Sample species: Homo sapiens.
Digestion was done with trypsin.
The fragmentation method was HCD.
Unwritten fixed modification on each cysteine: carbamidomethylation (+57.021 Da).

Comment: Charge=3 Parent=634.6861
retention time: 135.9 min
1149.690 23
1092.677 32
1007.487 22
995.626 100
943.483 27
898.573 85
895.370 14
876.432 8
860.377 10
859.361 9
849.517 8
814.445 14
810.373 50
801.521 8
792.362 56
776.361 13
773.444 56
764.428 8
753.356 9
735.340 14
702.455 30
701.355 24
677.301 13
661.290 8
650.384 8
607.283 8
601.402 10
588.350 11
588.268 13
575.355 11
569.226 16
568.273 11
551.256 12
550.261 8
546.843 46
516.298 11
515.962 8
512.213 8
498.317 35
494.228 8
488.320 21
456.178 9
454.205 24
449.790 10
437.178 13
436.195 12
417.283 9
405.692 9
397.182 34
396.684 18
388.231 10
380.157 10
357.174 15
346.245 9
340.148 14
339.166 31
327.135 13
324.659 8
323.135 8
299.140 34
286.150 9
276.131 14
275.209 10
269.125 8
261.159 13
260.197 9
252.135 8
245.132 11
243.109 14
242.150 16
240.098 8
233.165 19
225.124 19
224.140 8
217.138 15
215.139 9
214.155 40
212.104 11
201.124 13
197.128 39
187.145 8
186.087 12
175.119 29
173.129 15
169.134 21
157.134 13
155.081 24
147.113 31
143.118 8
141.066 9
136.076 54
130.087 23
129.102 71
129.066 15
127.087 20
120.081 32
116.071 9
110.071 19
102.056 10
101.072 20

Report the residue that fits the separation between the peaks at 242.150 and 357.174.
The gap equals 115.024 and corresponds to aspartate (D), which has a residue mass of 115.027.

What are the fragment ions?
y1: 147.113
y2: 275.209
y3: 346.245
y4: 417.283
y5: 488.320
y6: 601.402
y7: 702.455
y8: 801.521
y9: 898.573
y9^2+: 449.790
y10: 995.626
y10^2+: 498.317
y11: 1092.677
y11^2+: 546.843
y12: 1149.690
y12^2+: 575.355
y17^2+: 773.444
y17^3+: 515.962
b2: 242.150
b3: 357.174
b6: 568.273
b8: 753.356
b9: 810.373
y1-H2O: 129.102
y1-NH3: 130.087
y17-H2O^2+: 764.428
b2-H2O: 224.140
b2-NH3: 225.124
b3-H2O: 339.166
b3-NH3: 340.148
b5-NH3: 494.228
b6-H2O: 550.261
b7-H2O: 607.283
b8-H2O: 735.340
b9-H2O: 792.362
a1: 101.072
a2: 214.155
int(PG-CO): 127.087
int(PG): 155.081
int(PV-CO): 169.134
int(VT-CO): 173.129
int(GQ): 186.087
int(TL-CO): 187.145
int(PV): 197.128
int(VT): 201.124
int(PGG): 212.104
int(TL): 215.139
int(GGQ): 243.109
int(GPP): 252.135
int(PGGG): 269.125
int(PGGGQ): 397.182
int(PGGGQG): 454.205
y17^3+ M+1: 516.298

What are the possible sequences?
QLDPGGGQGPPPVTLAAAKK [very high, 99%]